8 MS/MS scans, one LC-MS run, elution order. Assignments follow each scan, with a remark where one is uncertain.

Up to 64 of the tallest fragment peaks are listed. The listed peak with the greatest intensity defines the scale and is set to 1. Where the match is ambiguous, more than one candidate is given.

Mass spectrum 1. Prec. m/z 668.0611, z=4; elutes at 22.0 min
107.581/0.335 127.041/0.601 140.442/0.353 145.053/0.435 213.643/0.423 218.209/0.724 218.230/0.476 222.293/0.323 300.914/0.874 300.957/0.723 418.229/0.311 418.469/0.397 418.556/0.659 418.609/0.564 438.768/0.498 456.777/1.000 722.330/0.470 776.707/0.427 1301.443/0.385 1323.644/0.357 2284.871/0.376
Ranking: no reliable match

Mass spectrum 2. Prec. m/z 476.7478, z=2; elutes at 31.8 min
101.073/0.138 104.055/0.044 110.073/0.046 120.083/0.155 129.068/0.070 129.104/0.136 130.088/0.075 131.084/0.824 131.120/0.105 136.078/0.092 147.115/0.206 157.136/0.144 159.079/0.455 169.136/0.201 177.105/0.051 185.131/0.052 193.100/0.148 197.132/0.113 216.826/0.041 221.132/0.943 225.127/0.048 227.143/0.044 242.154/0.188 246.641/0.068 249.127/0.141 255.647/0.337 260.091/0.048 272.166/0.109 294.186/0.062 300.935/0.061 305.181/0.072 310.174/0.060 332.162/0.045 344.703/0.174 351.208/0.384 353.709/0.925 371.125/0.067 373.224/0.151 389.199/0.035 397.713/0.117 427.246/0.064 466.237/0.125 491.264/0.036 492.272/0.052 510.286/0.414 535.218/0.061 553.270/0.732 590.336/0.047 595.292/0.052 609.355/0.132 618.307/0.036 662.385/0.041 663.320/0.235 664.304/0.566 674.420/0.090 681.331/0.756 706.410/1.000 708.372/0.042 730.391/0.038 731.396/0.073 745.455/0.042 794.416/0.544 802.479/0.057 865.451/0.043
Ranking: no reliable match

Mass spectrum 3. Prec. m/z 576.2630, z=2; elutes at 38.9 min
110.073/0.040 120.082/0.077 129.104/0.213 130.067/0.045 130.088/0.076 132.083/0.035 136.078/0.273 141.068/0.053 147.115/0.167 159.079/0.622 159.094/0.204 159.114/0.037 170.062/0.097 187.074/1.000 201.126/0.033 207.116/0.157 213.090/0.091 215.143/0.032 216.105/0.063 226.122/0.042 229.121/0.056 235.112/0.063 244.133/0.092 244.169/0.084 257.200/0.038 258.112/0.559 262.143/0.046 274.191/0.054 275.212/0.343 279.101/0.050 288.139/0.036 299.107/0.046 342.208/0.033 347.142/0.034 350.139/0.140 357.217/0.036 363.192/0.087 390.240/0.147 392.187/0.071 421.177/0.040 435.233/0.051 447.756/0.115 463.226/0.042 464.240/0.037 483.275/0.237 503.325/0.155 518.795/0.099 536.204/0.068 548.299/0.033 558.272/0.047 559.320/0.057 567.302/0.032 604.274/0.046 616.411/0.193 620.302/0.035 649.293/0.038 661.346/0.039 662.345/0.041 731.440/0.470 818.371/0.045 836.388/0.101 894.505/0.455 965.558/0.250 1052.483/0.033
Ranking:
1. WESDENFPK (45%)
Explained peaks: 120.082: imm F; 130.088: y1-NH3; 147.115: y1; 159.094: imm W; 244.169: y2; 288.139: a2; 818.371: y7-H2O; 836.388: y7

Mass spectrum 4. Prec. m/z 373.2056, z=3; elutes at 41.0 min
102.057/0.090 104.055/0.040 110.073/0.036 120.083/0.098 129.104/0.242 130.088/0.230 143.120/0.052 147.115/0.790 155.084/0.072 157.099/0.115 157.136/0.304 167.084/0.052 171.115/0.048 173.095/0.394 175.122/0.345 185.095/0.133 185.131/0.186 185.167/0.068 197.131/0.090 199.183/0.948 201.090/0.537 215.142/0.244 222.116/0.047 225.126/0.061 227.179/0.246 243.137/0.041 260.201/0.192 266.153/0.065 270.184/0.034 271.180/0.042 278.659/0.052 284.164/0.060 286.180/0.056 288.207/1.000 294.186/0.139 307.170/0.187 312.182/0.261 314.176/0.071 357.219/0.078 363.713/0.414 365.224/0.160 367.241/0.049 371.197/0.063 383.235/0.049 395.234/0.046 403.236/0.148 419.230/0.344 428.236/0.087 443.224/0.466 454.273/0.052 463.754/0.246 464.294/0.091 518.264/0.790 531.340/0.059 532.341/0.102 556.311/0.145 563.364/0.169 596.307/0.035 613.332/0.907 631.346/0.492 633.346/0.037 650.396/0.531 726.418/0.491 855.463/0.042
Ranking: none found

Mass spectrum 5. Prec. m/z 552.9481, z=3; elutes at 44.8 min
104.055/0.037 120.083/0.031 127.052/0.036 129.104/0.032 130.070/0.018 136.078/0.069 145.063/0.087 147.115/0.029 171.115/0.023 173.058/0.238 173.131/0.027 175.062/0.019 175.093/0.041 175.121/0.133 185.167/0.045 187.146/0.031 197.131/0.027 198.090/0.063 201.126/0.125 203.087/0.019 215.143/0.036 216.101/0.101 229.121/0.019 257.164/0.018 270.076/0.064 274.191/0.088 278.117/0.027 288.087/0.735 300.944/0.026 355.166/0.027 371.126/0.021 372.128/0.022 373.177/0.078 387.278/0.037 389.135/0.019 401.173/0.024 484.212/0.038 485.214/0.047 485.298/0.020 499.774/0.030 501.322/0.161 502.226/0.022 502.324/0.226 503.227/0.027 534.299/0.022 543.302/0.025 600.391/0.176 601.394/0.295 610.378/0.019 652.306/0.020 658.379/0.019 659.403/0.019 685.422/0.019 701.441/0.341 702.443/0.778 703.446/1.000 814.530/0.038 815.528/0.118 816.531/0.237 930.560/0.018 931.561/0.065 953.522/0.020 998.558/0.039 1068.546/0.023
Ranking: no peptide assigned

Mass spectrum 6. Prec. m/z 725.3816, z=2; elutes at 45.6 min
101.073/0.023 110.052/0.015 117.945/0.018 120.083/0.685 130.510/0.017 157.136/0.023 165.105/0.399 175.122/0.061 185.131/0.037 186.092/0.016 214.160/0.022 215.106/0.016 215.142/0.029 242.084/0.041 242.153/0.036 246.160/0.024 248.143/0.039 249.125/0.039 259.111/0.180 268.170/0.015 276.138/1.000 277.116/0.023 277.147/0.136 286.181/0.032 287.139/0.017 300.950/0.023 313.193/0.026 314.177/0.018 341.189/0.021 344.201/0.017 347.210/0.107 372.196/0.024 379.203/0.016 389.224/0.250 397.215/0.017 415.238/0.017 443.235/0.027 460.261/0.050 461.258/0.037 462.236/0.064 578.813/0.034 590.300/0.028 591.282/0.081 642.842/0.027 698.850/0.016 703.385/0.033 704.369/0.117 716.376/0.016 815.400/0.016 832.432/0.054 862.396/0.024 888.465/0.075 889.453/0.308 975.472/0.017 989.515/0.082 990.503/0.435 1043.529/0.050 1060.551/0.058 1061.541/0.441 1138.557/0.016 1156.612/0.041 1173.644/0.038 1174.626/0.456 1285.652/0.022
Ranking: unassigned

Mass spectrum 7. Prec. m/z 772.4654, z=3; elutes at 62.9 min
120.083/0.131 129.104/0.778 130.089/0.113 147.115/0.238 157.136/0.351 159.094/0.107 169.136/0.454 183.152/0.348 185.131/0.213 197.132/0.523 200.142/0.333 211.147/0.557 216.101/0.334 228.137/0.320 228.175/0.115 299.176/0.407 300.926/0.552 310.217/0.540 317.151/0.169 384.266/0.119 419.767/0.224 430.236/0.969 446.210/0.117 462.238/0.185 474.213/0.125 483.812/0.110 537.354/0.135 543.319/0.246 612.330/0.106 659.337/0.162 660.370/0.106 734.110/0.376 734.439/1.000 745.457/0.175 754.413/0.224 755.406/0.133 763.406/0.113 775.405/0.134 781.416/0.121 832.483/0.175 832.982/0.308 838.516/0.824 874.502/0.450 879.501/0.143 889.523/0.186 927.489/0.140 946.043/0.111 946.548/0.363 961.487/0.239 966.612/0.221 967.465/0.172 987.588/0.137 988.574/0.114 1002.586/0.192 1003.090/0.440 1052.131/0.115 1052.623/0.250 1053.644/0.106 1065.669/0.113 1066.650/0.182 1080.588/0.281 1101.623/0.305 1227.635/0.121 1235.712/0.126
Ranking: none found

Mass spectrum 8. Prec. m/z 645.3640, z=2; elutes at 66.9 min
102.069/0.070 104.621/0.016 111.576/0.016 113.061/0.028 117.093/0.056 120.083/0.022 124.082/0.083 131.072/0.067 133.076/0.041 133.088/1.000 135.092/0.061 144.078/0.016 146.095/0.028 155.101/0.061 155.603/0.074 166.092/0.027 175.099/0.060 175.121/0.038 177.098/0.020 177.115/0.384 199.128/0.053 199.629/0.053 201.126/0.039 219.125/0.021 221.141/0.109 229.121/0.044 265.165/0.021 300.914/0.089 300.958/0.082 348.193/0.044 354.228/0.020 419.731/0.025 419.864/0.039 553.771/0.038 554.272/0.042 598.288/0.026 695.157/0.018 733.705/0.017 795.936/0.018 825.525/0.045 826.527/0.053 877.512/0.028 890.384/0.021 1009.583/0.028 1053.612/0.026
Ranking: none found

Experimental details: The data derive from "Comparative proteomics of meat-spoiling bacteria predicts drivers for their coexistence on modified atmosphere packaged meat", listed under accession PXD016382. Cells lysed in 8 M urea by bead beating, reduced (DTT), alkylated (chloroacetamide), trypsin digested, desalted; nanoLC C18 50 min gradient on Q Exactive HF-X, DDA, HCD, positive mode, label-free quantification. Conditions of this sample: material: bacterial cells; medium: meat simulation medium; time: exponential growth phase. Proteolysis: trypsin. The spectra come from Q Exactive HF-X, and fragmentation was by HCD.